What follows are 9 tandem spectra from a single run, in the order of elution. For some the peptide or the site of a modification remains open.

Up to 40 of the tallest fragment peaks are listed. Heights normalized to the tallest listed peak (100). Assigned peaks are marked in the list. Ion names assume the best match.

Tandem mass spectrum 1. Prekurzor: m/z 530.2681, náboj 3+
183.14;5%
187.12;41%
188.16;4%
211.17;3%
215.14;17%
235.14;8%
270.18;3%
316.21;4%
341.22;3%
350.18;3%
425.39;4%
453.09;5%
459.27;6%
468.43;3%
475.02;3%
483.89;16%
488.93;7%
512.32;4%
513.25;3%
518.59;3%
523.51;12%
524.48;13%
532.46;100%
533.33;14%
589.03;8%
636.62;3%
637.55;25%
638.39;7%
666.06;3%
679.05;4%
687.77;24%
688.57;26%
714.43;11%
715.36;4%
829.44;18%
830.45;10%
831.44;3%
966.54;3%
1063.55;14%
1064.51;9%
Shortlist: none found

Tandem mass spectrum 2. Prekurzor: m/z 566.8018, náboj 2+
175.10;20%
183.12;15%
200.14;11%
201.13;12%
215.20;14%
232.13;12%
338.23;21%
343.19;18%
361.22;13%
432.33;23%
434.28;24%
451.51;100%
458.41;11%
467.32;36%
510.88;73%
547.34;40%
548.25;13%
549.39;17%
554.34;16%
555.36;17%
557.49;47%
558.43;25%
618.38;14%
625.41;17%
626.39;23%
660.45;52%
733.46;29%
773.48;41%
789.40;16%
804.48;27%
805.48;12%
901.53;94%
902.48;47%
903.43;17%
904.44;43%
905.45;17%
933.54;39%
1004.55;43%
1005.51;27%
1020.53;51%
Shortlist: no peptide assigned

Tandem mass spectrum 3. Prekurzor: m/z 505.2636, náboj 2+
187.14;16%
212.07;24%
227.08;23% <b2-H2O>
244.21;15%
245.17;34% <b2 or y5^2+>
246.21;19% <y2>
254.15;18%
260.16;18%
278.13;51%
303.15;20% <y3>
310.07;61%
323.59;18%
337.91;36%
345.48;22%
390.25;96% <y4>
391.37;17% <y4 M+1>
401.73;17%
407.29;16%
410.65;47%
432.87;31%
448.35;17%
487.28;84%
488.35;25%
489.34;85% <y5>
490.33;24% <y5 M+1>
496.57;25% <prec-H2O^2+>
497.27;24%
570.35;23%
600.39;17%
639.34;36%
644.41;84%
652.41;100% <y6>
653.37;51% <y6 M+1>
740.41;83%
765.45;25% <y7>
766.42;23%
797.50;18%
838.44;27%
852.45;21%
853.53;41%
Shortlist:
1. EDIYVSGVK (95%)
Bond coverage: 6 of 8

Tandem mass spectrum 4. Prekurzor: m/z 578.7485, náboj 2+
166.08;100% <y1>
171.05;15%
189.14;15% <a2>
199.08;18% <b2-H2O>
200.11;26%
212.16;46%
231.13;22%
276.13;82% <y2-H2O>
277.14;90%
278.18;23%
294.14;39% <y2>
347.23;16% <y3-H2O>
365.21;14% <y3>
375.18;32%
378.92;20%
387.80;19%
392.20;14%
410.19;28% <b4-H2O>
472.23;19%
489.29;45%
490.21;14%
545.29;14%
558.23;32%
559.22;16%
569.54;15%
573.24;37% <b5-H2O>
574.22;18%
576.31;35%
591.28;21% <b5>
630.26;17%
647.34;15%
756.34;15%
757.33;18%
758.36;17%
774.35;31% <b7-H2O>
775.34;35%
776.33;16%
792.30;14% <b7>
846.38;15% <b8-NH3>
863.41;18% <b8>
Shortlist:
1. ESPNYNSAQF (90%)
Bond coverage: 4 of 9

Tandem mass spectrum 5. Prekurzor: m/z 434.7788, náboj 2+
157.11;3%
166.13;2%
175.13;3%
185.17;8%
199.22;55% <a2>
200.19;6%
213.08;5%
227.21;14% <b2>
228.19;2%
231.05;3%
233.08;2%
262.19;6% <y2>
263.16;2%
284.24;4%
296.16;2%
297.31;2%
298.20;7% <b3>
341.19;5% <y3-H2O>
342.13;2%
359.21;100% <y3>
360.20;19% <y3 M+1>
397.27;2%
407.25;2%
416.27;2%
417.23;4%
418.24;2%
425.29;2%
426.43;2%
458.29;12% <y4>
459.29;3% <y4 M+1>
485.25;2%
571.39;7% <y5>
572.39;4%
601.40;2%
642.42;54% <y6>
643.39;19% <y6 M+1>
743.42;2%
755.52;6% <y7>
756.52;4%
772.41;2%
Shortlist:
1. LIALVPDK (98%)
Bond coverage: 6 of 7

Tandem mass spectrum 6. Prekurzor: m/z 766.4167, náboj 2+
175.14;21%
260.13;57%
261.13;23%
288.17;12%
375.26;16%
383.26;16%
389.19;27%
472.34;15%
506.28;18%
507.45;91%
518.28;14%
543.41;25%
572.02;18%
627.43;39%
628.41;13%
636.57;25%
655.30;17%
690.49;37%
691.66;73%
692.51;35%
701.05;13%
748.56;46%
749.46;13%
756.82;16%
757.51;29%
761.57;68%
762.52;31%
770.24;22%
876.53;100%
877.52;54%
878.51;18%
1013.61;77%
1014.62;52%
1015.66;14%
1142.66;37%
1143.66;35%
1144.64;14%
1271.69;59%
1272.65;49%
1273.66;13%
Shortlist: none found

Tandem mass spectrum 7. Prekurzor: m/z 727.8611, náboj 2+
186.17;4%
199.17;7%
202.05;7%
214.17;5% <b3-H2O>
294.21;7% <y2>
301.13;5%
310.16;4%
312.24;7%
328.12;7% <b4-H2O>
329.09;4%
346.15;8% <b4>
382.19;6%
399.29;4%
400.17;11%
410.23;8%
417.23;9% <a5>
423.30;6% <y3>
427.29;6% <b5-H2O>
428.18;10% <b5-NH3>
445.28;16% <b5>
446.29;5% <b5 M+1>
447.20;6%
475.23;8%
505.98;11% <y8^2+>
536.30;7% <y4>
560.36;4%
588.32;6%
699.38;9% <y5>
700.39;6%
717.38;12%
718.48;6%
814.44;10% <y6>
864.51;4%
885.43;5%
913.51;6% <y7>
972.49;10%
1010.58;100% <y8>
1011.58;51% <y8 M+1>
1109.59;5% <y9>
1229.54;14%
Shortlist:
1. GSSNVPVDYLEFK (99%)
Bond coverage: 8 of 12

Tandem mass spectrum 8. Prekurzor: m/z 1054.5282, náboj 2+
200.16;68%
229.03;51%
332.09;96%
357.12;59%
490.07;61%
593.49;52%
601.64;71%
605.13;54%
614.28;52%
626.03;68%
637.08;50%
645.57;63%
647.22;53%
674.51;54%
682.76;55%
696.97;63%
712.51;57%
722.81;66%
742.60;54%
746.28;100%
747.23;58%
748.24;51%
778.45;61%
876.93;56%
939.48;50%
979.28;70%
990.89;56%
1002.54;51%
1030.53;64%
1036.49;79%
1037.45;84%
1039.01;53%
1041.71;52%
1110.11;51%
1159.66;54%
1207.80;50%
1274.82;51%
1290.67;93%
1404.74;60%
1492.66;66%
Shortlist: no peptide assigned

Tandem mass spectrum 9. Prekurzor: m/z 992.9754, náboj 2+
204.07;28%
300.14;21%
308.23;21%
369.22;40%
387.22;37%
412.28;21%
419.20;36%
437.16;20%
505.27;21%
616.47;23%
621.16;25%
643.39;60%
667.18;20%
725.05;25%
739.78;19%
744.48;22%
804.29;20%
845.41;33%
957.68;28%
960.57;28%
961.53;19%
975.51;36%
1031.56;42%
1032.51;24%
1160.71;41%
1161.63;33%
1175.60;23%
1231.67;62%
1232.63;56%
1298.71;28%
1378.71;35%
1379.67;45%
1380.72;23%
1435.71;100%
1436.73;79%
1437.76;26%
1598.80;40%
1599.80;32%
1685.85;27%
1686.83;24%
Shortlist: unidentified

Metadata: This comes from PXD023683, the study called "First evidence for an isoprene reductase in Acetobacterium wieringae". Sample conditions: organism: enrichment culture (Acetobacterium wieringae and Comamonas sp.); material: cells; medium: H2/bicarbonate minimal medium; treatment: no isoprene; time: 10 days. Digested with trypsin. Instrument: Orbitrap Fusion Lumos; fragmentation: HCD. Fragment tolerance: 0.5 m/z.